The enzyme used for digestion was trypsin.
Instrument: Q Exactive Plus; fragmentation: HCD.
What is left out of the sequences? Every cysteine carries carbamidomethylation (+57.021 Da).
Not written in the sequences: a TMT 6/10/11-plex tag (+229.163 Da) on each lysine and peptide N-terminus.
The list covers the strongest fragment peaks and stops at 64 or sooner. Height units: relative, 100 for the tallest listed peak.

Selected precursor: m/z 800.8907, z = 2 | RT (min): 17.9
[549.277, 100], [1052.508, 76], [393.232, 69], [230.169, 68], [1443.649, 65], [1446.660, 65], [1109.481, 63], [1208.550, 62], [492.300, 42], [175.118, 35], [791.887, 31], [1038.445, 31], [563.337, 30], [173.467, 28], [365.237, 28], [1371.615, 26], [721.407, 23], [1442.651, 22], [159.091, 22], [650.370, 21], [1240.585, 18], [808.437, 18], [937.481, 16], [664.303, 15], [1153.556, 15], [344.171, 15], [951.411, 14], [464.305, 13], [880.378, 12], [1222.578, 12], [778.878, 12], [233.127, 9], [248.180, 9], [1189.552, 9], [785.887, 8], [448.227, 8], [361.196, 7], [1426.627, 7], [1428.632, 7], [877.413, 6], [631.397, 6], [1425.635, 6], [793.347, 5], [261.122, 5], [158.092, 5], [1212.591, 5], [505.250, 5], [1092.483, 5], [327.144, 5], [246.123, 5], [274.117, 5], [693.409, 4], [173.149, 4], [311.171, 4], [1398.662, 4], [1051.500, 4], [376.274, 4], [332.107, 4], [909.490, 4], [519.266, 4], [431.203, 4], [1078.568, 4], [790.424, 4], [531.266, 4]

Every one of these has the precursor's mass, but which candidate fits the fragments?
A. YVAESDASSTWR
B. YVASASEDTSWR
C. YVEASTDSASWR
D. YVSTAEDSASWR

Option B, YVASASEDTSWR.

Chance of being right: 99%
Fragment matches:
  549.277 y4
  1052.508 b8
  393.232 b1
  230.169 whole tag
  1109.481 y10
  1208.550 y11
  492.300 b2
  175.118 y1
  791.887 precursor-H2O²⁺
  1038.445 y9
  563.337 b3
  365.237 a1
  721.407 b5
  159.091 imm(W)
  650.370 b4
  1240.585 b10
  808.437 b6
  937.481 b7
  664.303 y5
  1153.556 b9
  344.171 y2-NH3
  951.411 y8
  464.305 a2
  880.378 y7
  1222.578 b10-H2O
  448.227 y3
  361.196 y2
  793.347 y6
  158.092 y1-NH3
  1212.591 a10
  246.123 internal SW-CO
  274.117 internal SW
  693.409 a5
  332.107 internal SED
  909.490 a7
  431.203 y3-NH3
  790.424 b6-H2O
  531.266 y4-H2O